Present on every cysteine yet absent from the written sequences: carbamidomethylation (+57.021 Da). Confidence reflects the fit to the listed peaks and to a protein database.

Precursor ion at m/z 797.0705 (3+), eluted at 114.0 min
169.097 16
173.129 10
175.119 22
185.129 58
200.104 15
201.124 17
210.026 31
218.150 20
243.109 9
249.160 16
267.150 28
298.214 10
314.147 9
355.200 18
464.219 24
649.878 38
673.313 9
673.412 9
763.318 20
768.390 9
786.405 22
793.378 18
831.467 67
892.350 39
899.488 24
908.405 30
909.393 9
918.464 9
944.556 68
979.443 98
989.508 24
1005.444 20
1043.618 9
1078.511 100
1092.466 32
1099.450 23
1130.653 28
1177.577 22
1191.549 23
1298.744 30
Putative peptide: ALLSSDQALAQNVVADDTIMDAK [99%]
Mods: none | Theoretical neutral mass: 2388.1843 Da | Share of listed intensity explained: 45% | Observed mass: 2388.190 Da | Order not shown by the fragments: A1-L2, S4-A8, A10-N12, D17-I19, M20-D21, A22-K23
Ion assignments:
1078.511	y10
979.443	y9
185.129	b2
908.405	y8
899.488	b9
464.219	y4
786.405	b8
1177.577	y11
218.150	y2
793.378	y7
201.124	y2-NH3
200.104	QA internal
298.214	b3
768.390	b8-H2O
314.147	AQN internal
243.109	QN internal

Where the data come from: Enzyme used for proteolysis: trypsin. Spectrometer: Q Exactive.